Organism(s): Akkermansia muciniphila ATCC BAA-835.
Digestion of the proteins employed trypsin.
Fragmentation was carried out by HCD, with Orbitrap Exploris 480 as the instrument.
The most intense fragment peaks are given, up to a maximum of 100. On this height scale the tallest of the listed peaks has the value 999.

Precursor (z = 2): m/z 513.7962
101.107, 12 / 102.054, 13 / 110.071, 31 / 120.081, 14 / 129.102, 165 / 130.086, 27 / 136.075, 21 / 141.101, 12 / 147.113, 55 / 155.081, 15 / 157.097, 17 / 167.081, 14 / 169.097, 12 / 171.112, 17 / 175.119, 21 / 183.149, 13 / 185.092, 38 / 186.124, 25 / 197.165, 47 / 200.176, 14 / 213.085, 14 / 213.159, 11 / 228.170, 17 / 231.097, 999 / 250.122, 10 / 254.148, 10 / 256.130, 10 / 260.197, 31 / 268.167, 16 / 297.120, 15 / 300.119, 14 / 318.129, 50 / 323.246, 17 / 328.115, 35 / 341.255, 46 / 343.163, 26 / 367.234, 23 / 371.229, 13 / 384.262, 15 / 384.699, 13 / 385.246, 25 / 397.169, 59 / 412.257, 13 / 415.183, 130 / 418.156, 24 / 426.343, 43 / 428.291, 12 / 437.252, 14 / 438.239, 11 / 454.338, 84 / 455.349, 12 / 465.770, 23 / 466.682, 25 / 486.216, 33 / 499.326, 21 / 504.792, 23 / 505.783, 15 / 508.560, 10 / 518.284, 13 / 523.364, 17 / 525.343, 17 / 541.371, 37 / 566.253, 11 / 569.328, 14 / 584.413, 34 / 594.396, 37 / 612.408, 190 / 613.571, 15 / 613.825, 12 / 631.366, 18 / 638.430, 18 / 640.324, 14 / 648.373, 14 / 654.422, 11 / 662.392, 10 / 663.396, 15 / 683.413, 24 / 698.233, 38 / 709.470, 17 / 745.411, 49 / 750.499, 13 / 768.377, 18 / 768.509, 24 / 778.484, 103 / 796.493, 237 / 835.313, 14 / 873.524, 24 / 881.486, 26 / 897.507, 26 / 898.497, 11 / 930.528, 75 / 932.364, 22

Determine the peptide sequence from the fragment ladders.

The precursor has m/z 513.7962 and charge 2+, which gives a neutral mass of 1025.578 Da.

In the y series, reading runs from the C-terminus and begins at water plus a proton (19.018):
y2 231.097: +212.079 = perhaps D + P (order unknown)
y3 318.129: +87.032 = S
y4 415.183: +97.054 = P
y5 486.216: +71.033 = A
Difference between MH+ and the last y ion: 540.37 = a stretch that the mass alone does not identify

b ladder (N-terminus first), start = proton (1.007):
b2 228.170: +227.163 = perhaps K + V (order unknown)
b3 341.255: +113.085 = L/I
b4 454.338: +113.083 = L/I
b5 541.371: +87.033 = S
b6 612.408: +71.037 = A
b8 796.493: +184.085 = perhaps P + S (order unknown)
From: last b ion; to: whole peptide (MH+ - H2O); difference: 212.08 = perhaps D + P (order unknown)

Partial sequence: [227.163 Da]LLSAPS[212.079 Da]. L = Leu or Ile.

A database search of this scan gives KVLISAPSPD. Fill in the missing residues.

227.163 = KV (calculated 227.163)
212.079 = PD (calculated 212.080)
Its calculated mass is 1025.576 Da, and the precursor gives 1025.578.

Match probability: 0.99
Fragment assignments:
m/z 101.107: a1+
m/z 141.101: int(AP-CO)
m/z 157.097: int(PS-CO)
m/z 167.081: int(PS-H2O)
m/z 169.097: int(AP)
m/z 185.092: int(PS)
m/z 200.176: a2+
m/z 213.085: y2-H2O+
m/z 213.159: int(VL)
m/z 228.170: b2+
m/z 231.097: y2+
m/z 256.130: int(SAP)
m/z 300.119: y3-H2O+
m/z 318.129: y3+
m/z 323.246: b3-H2O+
m/z 341.255: b3+
m/z 343.163: int(SAPS)
m/z 385.246: int(LISA)
m/z 397.169: y4-H2O+
m/z 415.183: y4+
m/z 426.343: a4+
m/z 454.338: b4+
m/z 486.216: y5+
m/z 504.792: parent-H2O++
m/z 523.364: b5-H2O+
m/z 541.371: b5+
m/z 584.413: a6+
m/z 594.396: b6-H2O+
m/z 612.408: b6+
m/z 778.484: b8-H2O+
m/z 796.493: b8+